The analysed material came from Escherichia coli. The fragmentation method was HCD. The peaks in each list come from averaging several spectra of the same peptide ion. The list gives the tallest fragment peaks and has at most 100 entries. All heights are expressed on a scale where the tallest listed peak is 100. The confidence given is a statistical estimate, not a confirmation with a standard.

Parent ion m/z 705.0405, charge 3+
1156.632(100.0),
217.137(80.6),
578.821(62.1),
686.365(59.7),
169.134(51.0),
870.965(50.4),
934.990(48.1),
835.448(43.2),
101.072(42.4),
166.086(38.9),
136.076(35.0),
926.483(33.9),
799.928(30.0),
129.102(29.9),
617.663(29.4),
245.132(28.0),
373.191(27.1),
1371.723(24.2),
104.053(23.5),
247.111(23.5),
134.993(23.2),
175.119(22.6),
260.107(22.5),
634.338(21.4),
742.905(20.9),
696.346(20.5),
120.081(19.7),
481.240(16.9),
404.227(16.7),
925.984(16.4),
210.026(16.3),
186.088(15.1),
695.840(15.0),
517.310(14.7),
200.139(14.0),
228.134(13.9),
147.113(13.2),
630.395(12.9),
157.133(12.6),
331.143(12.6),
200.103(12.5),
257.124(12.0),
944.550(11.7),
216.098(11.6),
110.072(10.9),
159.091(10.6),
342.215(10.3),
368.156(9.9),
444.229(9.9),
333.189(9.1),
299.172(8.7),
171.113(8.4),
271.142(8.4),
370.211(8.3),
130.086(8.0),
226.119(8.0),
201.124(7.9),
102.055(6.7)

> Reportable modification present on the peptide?
No, none to report.

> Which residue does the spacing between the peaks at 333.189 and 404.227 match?
Observed difference: 71.038. Matching residue: alanine (A). Residue mass: 71.037.

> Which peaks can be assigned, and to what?
imm. Q: 101.072
imm. M: 104.053
y1: 175.119
internal-AN: 186.088
internal-QA: 200.103
internal-NI-CO: 200.139
internal-IS: 201.124
internal-SQ: 216.098
a2: 217.137
internal-QP: 226.119
internal-NI: 228.134
b2: 245.132
internal-AAN: 257.124
internal-MQ: 260.107
internal-QAA: 271.142
internal-ANI: 299.172
internal-MQA: 331.143
y3: 333.189
internal-AANI: 370.211
b3: 373.191
y4: 404.227
b4: 444.229
y5: 517.310
y11^2+: 578.821
y6: 630.395
y12-NH3^2+: 634.338
y13^2+: 686.365
y14^2+: 742.905
y15^2+: 799.928
y16^2+: 835.448
y17^2+: 870.965
y18-H2O^2+: 925.984
b18^2+: 926.483
y18^2+: 934.990
y9: 944.550
y11: 1156.632
y13: 1371.723

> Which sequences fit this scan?
  IMQAANISQPDADKLLAASR: confident